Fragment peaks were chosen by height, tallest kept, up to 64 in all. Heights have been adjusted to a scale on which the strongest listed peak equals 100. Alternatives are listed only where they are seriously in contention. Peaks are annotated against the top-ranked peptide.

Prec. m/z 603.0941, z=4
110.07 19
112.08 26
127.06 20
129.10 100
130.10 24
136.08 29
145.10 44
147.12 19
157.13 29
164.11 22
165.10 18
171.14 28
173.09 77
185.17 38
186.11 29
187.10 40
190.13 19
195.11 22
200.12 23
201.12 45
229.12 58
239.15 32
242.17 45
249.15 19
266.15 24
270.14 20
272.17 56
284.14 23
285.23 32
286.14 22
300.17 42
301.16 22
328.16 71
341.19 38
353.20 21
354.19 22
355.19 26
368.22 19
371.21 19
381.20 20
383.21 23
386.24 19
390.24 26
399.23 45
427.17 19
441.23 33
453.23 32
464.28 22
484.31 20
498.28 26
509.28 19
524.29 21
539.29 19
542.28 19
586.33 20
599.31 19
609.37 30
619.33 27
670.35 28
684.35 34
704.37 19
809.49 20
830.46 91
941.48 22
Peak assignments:
y1-H2O 129.10
y7 830.46
b2 173.09
y3 390.24
y1 147.12
b6-H2O 539.29
Rank 1: TAVVEGLALDIVNGKVPETLKDK (60%)
Precursor neutral mass: 2408.347 Da

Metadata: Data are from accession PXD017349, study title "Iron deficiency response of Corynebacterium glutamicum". The sample derives from Corynebacterium glutamicum ATCC 13032. Recorded for this sample: strain: ATCC 13032; genotype: wild type; material: cells; medium: glucose minimal medium; time: late exponential phase; treatment: regular iron; dose: 36 µM iron. Digestion protease: trypsin. Spectra were acquired on TripleTOF 6600.